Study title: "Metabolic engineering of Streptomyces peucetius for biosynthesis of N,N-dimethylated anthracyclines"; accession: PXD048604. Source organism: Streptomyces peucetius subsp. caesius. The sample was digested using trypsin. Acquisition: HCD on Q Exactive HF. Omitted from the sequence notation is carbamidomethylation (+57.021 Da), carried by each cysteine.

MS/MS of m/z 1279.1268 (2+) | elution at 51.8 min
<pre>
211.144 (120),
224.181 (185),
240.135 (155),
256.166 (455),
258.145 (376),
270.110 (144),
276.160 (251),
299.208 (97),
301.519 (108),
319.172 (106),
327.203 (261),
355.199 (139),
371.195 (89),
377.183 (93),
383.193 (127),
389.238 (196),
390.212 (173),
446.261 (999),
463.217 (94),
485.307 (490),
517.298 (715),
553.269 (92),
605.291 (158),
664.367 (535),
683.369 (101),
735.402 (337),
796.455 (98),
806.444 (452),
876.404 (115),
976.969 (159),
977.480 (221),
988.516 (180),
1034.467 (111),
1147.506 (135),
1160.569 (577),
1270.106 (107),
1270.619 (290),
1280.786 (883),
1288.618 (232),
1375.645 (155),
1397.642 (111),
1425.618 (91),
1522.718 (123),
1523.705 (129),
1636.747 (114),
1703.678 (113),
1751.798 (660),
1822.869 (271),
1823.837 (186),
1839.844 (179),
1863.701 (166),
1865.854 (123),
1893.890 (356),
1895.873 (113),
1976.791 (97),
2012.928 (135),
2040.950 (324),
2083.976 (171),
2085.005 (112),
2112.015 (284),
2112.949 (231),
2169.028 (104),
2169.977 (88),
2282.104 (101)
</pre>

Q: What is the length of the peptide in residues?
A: Its length is 25 residues.

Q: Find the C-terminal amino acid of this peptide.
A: Lysine (K).

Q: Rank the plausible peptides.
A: AAIAYDIGGRGDQSFNDAAFAGLEK
Assignment confidence: very strong, 99%
Alternatives: nothing close

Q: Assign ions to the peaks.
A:
  276.160 y(2) +EK
  389.238 y(3) +L
  446.261 y(4) +G
  517.298 y(5) +A
  664.367 y(6) +F
  735.402 y(7) +A
  806.444 y(8) +A
  1397.642 y(13)
  1839.844 y(18)
  976.969 y(19)++ +I
  256.166 b(3) +AAI
  327.203 b(4) +A
  605.291 b(6) +YD
  988.516 b(10)
  1160.569 b(12) +GD
  1288.618 b(13) +Q
  1375.645 b(14) +S
  1522.718 b(15) +F
  1636.747 b(16) +N
  1751.798 b(17) +D
  876.404 b(17)++
  1822.869 b(18) +A
  1893.890 b(19) +A
  2040.950 b(20) +F
  2112.015 b(21) +A
  2169.028 b(22) +G
  2282.104 b(23) +L
  258.145 y(2)-H2O
  299.208 a(4)
  2083.976 a(21)
  1270.106 p-H2O++
  1270.619 p-NH3++
  371.195 int(AGLE)
  463.217 int(IAYD)

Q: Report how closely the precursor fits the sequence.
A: The error is +5.7 ppm relative to the theoretical m/z of 1279.1195.

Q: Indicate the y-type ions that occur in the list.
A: y2, y3, y4, y5, y6, y7, y8, y13, y18 and y19.

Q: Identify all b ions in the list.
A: b3, b4, b6, b10, b12, b13, b14, b15, b16, b17, b18, b19, b20, b21, b22 and b23.